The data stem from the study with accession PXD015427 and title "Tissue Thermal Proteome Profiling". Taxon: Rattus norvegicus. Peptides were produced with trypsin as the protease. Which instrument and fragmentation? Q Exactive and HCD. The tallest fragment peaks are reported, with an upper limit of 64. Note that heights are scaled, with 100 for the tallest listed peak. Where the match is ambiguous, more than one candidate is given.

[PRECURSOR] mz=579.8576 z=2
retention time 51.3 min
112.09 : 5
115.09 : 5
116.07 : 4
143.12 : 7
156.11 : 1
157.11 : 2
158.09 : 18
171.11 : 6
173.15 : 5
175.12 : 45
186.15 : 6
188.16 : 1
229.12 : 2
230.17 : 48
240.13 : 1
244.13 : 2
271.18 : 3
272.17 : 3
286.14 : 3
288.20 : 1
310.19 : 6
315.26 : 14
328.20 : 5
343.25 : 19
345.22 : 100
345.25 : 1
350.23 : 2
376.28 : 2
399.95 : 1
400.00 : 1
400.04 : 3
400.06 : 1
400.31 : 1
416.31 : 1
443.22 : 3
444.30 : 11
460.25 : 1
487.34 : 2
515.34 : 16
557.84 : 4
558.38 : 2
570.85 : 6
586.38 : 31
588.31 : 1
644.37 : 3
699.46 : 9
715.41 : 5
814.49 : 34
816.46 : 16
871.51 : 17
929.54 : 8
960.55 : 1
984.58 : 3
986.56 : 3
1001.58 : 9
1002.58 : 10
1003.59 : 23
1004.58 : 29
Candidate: [+229.1629]-LTAALDGLR 0.99
Calculated monoisotopic mass: 1157.6971 Da | Precursor mass error: +3.0 ppm | From protein: Polyamine deacetylase HDAC10 (Hdac10, Q569C4) | Residues: 31-39 | Precursor neutral mass: 1157.701 Da | Stretches of unproven order: none
Fragment assignments: 345.22 [y3], 230.17 [cleaved tag], 175.12 [y1], 814.49 [b6], 586.38 [b4], 343.25 [b1], 158.09 [y1-NH3], 871.51 [b7], 515.34 [b3], 816.46 [y8], 315.26 [a1], 444.30 [b2], 699.46 [b5], 143.12 [int(GL-CO)], 171.11 [int(GL)], 570.85 [precursor-H2O^2+], 715.41 [y7], 328.20 [y3-NH3], 112.09 [imm(R-NH3)], 271.18 [y2-NH3], 443.22 [y4-NH3], 286.14 [int(LDG)], 644.37 [y6], 487.34 [a3], 157.11 [y1-H2O], 229.12 [int(LD)], 244.13 [int(TAA)], 558.38 [a4], 416.31 [a2], 460.25 [y4], 288.20 [y2]